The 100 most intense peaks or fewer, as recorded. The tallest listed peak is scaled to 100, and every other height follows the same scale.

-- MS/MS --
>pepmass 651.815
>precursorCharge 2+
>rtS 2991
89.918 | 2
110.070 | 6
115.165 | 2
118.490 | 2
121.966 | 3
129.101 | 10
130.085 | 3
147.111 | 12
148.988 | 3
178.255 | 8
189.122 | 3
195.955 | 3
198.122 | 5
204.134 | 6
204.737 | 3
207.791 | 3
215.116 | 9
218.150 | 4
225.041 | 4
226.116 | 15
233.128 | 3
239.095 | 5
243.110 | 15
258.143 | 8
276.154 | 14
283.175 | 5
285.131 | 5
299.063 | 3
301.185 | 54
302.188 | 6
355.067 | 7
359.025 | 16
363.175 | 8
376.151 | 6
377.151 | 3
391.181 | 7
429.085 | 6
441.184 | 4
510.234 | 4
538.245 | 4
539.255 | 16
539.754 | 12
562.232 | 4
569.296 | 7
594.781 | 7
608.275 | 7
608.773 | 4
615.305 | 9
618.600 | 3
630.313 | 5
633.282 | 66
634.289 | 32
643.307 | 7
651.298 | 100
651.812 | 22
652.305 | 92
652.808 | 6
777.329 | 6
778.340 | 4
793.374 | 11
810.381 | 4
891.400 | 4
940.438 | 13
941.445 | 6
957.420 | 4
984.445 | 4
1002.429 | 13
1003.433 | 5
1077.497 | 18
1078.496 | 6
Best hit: PQHFYNSQPGK
Chance of being right: 0.99
PTMs: none; Chemical formula: C59H83N17O17; Intensity explained: 34%; Cleavages seen: 7 of 10; Measured neutral mass: 1301.615 Da; Cleavage: one end was not made by the enzyme
Peak labels:
ion	m/z
y1	147.111
y2	204.134
y3	301.185
y6	630.313
y7	793.374
y8	940.438
y9	1077.497
y9++	539.255
b2	226.116
b3	363.175
b4	510.234
b8	1002.429
y1-H2O	129.101
y1-NH3	130.085
y3-H2O	283.175
a2	198.122
precursor++	651.812
internal HF	285.131
internal HFYN	562.232
imm H	110.070
y3 13C	302.188
y9++ 13C	539.754
y8 13C	941.445
b8 13C	1003.433
y9 13C	1078.496

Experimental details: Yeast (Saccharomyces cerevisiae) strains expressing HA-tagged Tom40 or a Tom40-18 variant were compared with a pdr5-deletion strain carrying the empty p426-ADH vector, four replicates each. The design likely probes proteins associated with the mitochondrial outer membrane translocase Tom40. Sample conditions: organism: Saccharomyces cerevisiae. Protein cleavage by trypsin. Fragmentation: HCD.